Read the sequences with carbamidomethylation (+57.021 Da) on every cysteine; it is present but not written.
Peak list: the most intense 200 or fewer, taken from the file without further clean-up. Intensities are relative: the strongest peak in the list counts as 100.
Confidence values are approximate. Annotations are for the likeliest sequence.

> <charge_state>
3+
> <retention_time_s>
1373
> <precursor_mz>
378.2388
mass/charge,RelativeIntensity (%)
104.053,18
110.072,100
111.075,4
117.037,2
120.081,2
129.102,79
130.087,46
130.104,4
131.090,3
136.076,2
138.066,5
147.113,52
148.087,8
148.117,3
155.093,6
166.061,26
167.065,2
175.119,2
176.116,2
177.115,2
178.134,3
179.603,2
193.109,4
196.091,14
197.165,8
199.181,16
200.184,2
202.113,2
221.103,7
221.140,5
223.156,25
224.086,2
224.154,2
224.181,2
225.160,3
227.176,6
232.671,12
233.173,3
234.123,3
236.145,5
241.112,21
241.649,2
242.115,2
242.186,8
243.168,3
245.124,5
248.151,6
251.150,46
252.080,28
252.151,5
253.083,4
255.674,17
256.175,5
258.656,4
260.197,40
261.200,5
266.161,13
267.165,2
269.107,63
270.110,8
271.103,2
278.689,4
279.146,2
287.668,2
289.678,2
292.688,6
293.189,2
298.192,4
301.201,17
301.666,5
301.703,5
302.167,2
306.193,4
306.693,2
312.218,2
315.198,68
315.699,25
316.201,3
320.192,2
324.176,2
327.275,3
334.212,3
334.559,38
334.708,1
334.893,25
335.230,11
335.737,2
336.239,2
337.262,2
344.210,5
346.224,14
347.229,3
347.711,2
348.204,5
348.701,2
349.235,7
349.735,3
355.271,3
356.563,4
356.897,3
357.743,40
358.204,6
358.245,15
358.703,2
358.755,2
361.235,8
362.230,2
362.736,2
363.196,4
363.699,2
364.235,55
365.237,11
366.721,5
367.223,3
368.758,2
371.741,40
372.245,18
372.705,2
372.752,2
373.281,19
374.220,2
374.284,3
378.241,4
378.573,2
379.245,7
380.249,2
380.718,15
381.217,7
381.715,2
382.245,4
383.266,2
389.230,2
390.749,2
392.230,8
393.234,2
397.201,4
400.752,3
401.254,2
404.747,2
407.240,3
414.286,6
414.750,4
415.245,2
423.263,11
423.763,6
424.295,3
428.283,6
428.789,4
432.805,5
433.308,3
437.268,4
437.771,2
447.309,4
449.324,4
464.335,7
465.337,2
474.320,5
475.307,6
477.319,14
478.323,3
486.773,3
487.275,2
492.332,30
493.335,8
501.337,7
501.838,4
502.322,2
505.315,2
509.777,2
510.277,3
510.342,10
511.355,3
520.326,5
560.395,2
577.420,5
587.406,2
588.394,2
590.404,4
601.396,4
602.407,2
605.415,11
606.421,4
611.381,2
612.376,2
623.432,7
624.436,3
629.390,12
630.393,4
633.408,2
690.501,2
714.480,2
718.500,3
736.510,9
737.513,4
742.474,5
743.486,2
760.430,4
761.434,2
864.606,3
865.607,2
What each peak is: 110.07 = Imm-H, 129.10 = y1-H2O, 269.11 = b2, 364.24 = int LLH, 147.11 = y1, 130.09 = y1-NH3, 260.20 = y2, 334.56 = y8+++, 492.33 = y4-H2O, 334.89 = y8+++ isotope, 241.11 = a2, 373.28 = y3, 104.05 = Imm-M, 255.67 = y4++, 380.72 = b6++, 477.32 = int LLHI, 365.24 = int LLH isotope, 335.23 = y8+++ 2nd isotope, 510.34 = y4, 736.51 = y6, 242.19 = y2-H2O, 270.11 = b2 isotope, 493.34 = y4-H2O isotope, 381.22 = b6++ isotope, 379.25 = int HKL, 501.34 = y8++, 261.20 = y2 isotope, 432.81 = y7++, 256.18 = y4++ isotope, 111.08 = Imm-H isotope, 501.84 = y8++ isotope, 378.24 = p+++, 737.51 = y6 isotope, 397.20 = b3, 760.43 = b6, 374.28 = y3 isotope, 864.61 = y7, 478.32 = int LLHI isotope, 433.31 = y7++ isotope, 355.27 = y3-H2O, 424.30 = y7-NH3++, 148.12 = y1 isotope, 131.09 = y1-NH3 isotope, 243.17 = y2-NH3, 378.57 = p+++ isotope, 242.12 = a2 isotope, 312.22 = y5++, 865.61 = y7 isotope, 380.25 = int HKL isotope, 381.72 = b6++ 2nd isotope, 368.76 = y6++, 761.43 = b6 isotope
Ranked matches:
1. MHKLLHILK [almost certain]
Modifications: none
Molecular formula: C53H93N15O10S
Theoretical neutral mass: 1131.6951 Da
Backbone bonds with an ion: 8 of 8
Order not shown by the fragments: none

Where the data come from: Ions fragmented via HCD. Origin: chemical peptide synthesis.